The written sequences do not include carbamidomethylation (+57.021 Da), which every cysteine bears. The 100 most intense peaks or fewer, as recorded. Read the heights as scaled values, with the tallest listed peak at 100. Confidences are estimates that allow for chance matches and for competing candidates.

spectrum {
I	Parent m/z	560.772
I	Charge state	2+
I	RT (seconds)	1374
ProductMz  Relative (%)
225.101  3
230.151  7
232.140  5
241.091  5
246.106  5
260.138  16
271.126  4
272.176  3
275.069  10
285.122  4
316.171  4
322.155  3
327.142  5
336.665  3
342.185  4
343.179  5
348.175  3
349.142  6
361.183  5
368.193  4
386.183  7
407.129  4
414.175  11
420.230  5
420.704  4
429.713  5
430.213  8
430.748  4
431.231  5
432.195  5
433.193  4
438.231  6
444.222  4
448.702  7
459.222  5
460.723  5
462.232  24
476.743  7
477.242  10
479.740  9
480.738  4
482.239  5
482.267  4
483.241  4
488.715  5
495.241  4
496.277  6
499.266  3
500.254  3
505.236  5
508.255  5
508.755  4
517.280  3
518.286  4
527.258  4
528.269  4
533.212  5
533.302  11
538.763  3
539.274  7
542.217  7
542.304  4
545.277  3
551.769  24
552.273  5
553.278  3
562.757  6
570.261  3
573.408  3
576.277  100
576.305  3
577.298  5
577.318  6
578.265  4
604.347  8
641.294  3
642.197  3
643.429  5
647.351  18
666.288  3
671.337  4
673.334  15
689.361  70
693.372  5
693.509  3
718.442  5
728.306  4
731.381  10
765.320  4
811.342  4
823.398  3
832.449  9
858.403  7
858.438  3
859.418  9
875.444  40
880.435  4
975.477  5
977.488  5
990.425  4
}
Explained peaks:
232.14 → y2 +GR
361.18 → y3 +E
462.23 → y4 +T
576.28 → y5 +N
689.36 → y6 +L
875.44 → y7 +W
438.23 → y7++
246.11 → b3 +SGT
432.20 → b4 +W
545.28 → b5 +L
343.18 → y3-H2O
444.22 → y4-H2O
671.34 → y6-H2O
336.67 → y6-NH3++
858.40 → y7-NH3
429.71 → y7-NH3++
479.74 → y8-H2O++
508.26 → y9-H2O++
414.18 → b4-H2O
527.26 → b5-H2O
641.29 → b6-H2O
517.28 → a5
551.77 → precursor-H2O++
508.76 → y9-H2O++ M+1
552.27 → precursor-H2O++ M+1
Sequence: SGTWLNTEGR
Confidence in the match: confident
Mods: none
Formula: C47H73N15O17
Calculated mass: 1119.5309 Da
Matched intensity: 47%
Backbone bonds with an ion: 6 of 9
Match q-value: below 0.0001
Protein's organism: Brucella abortus
Neutral mass: 1119.529 Da
Order taken from the database: S1-T3, G9-R10

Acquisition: Biological source: Brucella abortus. Conditions of this sample: material: cell lysate; extract: Strep-tag affinity pull-down of MpcA (MagStrep XT beads). Proteins were cut into peptides with trypsin. The spectra were recorded on timsTOF Pro.